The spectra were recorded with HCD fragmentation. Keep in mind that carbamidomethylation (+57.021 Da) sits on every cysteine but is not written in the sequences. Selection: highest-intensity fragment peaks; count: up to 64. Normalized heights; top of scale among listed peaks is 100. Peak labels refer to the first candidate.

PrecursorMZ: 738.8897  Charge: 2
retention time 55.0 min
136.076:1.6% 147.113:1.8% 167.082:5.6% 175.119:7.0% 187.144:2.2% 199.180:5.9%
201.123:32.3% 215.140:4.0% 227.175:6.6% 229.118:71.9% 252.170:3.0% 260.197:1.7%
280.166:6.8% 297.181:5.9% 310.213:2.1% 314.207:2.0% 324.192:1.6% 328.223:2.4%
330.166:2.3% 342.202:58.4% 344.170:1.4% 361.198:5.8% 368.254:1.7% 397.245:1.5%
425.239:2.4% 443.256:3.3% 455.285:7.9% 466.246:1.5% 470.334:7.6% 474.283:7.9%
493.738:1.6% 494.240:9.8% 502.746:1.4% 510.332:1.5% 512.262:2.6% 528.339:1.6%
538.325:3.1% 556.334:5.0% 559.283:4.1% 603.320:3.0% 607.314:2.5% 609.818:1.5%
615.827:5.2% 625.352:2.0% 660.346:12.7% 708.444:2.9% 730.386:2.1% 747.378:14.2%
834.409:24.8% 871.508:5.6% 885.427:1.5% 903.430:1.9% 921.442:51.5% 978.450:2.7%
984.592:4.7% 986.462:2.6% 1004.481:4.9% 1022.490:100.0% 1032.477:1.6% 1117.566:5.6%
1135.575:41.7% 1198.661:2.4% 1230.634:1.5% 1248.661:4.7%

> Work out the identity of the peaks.
| m/z | ion |
|---|---|
| 175.12 | y1+ |
| 361.20 | y2+ |
| 474.28 | y3+ |
| 603.32 | y4+ |
| 660.35 | y5+ |
| 747.38 | y6+ |
| 834.41 | y7+ |
| 921.44 | y8+ |
| 1022.49 | y9+ |
| 1135.58 | y10+ |
| 1248.66 | y11+ |
| 229.12 | b2+ |
| 342.20 | b3+ |
| 455.29 | b4+ |
| 556.33 | b5+ |
| 344.17 | y2-NH3+ |
| 903.43 | y8-H2O+ |
| 1004.48 | y9-H2O+ |
| 502.75 | y9-H2O++ |
| 1117.57 | y10-H2O+ |
| 559.28 | y10-H2O++ |
| 615.83 | y11-H2O++ |
| 324.19 | b3-H2O+ |
| 538.33 | b5-H2O+ |
| 625.35 | b6-H2O+ |
| 201.12 | a2+ |
| 314.21 | a3+ |
| 528.34 | a5+ |
| 187.14 | internal LT-CO |
| 199.18 | internal LL-CO |
| 215.14 | internal LT |
| 227.18 | internal LL |
| 310.21 | internal LLT-H2O |
| 328.22 | internal LLT |

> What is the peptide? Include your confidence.
DLLLTSSSGELWR, almost certain, 99%

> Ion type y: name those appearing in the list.
y1, y2, y3, y4, y5, y6, y7, y8, y9, y10 and y11.

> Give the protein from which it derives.
Cytosolic arginine sensor for mTORC1 subunit 1 (CASTOR1, Q8WTX7), residues 252 to 264.

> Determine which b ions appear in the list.
b2, b3, b4 and b5.